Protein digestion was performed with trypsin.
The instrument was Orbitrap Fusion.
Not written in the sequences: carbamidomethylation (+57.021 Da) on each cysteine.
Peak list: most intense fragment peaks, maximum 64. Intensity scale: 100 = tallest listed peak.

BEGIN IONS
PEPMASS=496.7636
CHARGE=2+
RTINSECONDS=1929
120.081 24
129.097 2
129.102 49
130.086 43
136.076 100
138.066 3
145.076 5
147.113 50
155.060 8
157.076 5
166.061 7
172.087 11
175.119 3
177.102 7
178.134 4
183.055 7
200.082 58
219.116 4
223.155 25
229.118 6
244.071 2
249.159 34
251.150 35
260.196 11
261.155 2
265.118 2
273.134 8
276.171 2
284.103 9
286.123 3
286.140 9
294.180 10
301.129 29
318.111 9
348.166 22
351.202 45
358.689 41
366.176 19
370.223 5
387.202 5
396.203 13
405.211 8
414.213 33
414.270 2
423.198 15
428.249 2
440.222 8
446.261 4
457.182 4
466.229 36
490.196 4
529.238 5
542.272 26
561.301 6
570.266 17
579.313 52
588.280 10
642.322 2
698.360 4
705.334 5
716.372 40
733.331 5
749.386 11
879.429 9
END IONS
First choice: LYHLDGFK
Match confidence: high
Close rivals: none close
Modified residues: none; Calculated monoisotopic mass: 991.5127 Da; Precursor mass error: -0.1 ppm; Share of listed intensity explained: 72%; Cleavages seen: 7 of 7; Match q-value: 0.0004
Annotation:
mz,ion
120.08,immonium F
129.10,y1-H2O
130.09,y1-NH3
136.08,immonium Y
147.11,y1
223.16,int(HL-CO)
229.12,int(LD)
249.16,a2
251.15,int(HL)
273.13,int(YH-CO)
276.17,y2-H2O
286.14,int(LDG)
294.18,y2
301.13,int(YH)
351.20,y3
358.69,y6^2+
366.18,int(HLD)
396.20,b3-H2O
414.21,b3
423.20,int(HLDG)
440.22,y7^2+
466.23,y4
529.24,int(YHLD)
561.30,y5-H2O
579.31,y5
642.32,b5
698.36,y6-H2O
716.37,y6
879.43,y7